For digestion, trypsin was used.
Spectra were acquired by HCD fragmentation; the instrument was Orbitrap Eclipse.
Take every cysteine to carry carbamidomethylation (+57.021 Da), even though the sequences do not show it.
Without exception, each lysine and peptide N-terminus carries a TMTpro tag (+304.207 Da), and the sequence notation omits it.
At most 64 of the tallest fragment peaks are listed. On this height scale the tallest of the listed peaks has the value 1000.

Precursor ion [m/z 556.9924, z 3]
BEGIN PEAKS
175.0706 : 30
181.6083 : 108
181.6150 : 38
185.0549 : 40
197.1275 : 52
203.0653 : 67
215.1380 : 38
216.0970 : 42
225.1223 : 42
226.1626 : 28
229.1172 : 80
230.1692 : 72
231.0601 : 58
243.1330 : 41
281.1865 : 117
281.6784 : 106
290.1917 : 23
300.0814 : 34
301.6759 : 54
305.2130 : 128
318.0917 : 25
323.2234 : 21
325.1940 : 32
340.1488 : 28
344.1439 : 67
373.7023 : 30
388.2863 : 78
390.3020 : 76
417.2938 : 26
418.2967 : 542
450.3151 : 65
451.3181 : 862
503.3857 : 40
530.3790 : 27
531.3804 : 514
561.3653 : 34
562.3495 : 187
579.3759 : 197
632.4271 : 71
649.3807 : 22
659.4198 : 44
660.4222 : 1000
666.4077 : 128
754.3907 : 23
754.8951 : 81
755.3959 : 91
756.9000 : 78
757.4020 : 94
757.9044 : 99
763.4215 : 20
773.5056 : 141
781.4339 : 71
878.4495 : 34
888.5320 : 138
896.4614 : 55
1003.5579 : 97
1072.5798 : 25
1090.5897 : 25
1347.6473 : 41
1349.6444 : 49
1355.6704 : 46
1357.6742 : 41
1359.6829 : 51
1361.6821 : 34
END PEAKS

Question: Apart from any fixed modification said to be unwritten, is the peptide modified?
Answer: No, none to report.

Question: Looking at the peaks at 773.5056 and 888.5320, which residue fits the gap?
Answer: The residue matching the gap of 115.0264 is aspartate (D), residue mass 115.0269.

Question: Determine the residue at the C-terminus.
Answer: The residue is lysine (K).

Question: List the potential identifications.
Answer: LIELDDSQK, 0.99

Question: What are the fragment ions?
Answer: {"int. DS-CO": 175.0706, "int. DS-H2O": 185.0549, "int. DS": 203.0653, "int. IE-CO": 215.1380, "int. SQ": 216.0970, "int. IE-H2O": 225.1223, "y1++": 226.1626, "int. LD": 229.1172, "int. DD": 231.0601, "int. IE": 243.1330, "y2-NH3++": 281.6784, "y2++": 290.1917, "int. DDS-H2O": 300.0814, "intact tag": 305.2130, "int. DDS": 318.0917, "y3-NH3++": 325.1940, "int. LDD": 344.1439, "a1": 390.3020, "b1": 418.2967, "y1": 451.3181, "a2": 503.3857, "b2": 531.3804, "y2-H2O": 561.3653, "y2-NH3": 562.3495, "y2": 579.3759, "a3": 632.4271, "y3-NH3": 649.3807, "b3": 660.4222, "y3": 666.4077, "y4-H2O": 763.4215, "b4": 773.5056, "y4": 781.4339, "y5-H2O": 878.4495, "b5": 888.5320, "y5": 896.4614, "b6": 1003.5579, "b7-H2O": 1072.5798, "b7": 1090.5897}

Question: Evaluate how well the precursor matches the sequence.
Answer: Taking 556.9936 as the calculated m/z, the error equals -2.2 ppm.